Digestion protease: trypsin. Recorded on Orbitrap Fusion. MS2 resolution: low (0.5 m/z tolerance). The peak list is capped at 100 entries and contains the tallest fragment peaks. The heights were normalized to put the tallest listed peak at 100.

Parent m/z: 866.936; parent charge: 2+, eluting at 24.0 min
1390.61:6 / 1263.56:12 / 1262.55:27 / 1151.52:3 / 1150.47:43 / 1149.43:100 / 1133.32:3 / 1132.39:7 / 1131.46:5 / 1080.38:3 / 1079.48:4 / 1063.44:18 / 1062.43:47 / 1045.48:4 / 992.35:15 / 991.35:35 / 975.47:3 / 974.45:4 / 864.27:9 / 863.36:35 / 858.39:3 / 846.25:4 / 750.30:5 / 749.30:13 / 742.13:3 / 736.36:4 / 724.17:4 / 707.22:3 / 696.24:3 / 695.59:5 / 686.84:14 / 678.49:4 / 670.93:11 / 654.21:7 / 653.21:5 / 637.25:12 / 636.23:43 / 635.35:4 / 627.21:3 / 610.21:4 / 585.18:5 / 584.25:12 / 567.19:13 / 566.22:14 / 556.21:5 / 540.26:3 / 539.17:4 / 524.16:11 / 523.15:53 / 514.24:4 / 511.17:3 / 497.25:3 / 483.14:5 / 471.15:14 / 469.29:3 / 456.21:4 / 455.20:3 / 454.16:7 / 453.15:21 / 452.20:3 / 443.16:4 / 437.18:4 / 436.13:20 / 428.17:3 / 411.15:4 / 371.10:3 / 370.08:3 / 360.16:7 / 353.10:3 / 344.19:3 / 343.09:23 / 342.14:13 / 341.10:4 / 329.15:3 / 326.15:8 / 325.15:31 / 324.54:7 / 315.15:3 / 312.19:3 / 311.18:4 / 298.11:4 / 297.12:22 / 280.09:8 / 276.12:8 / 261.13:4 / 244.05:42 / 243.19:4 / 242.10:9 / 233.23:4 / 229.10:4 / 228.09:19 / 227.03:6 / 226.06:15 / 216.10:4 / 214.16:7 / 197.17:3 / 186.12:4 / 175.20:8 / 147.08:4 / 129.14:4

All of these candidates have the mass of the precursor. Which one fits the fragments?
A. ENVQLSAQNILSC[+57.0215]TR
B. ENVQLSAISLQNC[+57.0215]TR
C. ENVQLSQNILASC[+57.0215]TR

Candidate A. Looking at matched b and y ions, we get 19 for A, 16 for B and 16 for C.

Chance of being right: 99%
What each peak is:
y1 +R	175.20
y2 +T	276.12
y3 +C[+57.0215]	436.13
y4 +S	523.15
y5 +L	636.23
y6 +I	749.30
y7 +N	863.36
y8 +Q	991.35
y9 +A	1062.43
y10 +S	1149.43
y11 +L	1262.55
y12 +Q	1390.61
b2 +EN	244.05
b3 +V	343.09
b4 +Q	471.15
b5 +L	584.25
y8-NH3	974.45
y9-NH3	1045.48
y10-H2O	1131.46
y12-H2O++	686.84
b2-H2O	226.06
b3-H2O	325.15
b4-H2O	453.15
b5-H2O	566.22
b6-H2O	653.21
b6-NH3	654.21
b10-H2O	1079.48
a2	216.10
a3	315.15
a4	443.16
a5	556.21
y3 M+1	437.18
y4 M+1	524.16
b5 M+1	585.18
y5 M+1	637.25
y6 M+1	750.30
y7 M+1	864.27
y8-NH3 M+1	975.47
y8 M+1	992.35
y9 M+1	1063.44
y10 M+1	1150.47
y11 M+1	1263.56